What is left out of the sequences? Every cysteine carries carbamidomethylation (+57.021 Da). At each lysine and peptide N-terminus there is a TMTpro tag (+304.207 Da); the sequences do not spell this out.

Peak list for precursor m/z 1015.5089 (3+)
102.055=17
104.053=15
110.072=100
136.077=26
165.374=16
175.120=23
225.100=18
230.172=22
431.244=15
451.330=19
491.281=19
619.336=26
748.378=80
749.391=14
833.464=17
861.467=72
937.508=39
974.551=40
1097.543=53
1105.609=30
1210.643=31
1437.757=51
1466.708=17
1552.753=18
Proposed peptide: ADQELLMYSHDNIICGITSVAFSR
Match confidence: 0.90
Modified residues: only the fixed ones
Mass error: -0.6 ppm
Share of listed intensity explained: 86%
Bonds covered: 12 of 23
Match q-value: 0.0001
Organism: Mus musculus
Observed mass: 3043.505 Da
Peak identities: y1 = 175.12, y9 = 937.51, y10 = 1097.54, y11 = 1210.64, y13 = 1437.76, y14 = 1552.75, b2 = 491.28, b3 = 619.34, b4 = 748.38, b5 = 861.47, b6 = 974.55, b7 = 1105.61, y7-H2O = 749.39, int SH = 225.10, imm(E) = 102.06, imm(M) = 104.05, imm(H) = 110.07, imm(Y) = 136.08

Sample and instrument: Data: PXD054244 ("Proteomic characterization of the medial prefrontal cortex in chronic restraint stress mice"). The sample derives from Mus musculus. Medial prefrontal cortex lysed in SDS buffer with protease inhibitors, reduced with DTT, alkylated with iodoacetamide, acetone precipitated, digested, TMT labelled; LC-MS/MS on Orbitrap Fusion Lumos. Sample details: material: medial prefrontal cortex. Enzyme used for proteolysis: trypsin. Instrument for these spectra: Orbitrap Fusion Lumos.